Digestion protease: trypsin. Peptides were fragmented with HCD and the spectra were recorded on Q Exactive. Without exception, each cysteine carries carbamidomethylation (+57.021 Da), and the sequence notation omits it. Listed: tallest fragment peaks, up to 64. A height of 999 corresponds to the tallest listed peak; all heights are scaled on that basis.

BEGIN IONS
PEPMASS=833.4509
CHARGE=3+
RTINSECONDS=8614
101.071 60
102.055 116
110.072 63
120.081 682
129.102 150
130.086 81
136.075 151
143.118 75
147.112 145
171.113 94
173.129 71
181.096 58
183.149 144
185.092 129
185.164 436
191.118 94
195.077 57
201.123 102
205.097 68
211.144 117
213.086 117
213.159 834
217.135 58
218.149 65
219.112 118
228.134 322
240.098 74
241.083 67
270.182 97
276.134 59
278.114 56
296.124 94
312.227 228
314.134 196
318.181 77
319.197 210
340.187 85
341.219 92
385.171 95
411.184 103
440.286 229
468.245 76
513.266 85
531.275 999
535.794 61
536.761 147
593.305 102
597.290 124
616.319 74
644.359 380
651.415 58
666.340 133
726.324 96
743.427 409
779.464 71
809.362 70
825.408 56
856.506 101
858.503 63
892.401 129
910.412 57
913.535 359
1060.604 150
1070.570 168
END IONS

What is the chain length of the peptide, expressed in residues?
It has 23 residues.

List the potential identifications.
VLVQPIEQEETTAFGIVLPDTAK
Reliability: 0.99

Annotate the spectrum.
147.112  y1
218.149  y2
319.197  y3
531.275  y5
644.359  y6
743.427  y7
856.506  y8
913.535  y9
1060.604  y10
213.159  b2
312.227  b3
440.286  b4
779.464  b7
129.102  y1-18
130.086  y1-17
201.123  y2-17
513.266  y5-18
185.164  a2
143.118  internal-GI-28
171.113  internal-GI
183.149  internal-PI-28
185.092  internal-PD-28
191.118  internal-AF-28
205.097  internal-FG
211.144  internal-PI
213.086  internal-PD
219.112  internal-AF
228.134  internal-VQ
270.182  internal-GIV
276.134  internal-AFG
296.124  internal-PDT-18
314.134  internal-PDT
318.181  internal-FGI
340.187  internal-PIE
341.219  internal-LVQ
385.171  internal-PDTA
468.245  internal-QPIE
597.290  internal-PIEQE
726.324  internal-PIEQEE
101.071  Imm-Q
102.055  Imm-E
120.081  Imm-F

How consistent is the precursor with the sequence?
The m/z should be 833.4511 in theory, so the error is -0.3 ppm.

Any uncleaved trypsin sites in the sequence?
No.

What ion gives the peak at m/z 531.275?
Peak m/z 531.275 -> y5: the last 5 residues (PDTAK), charge 1+.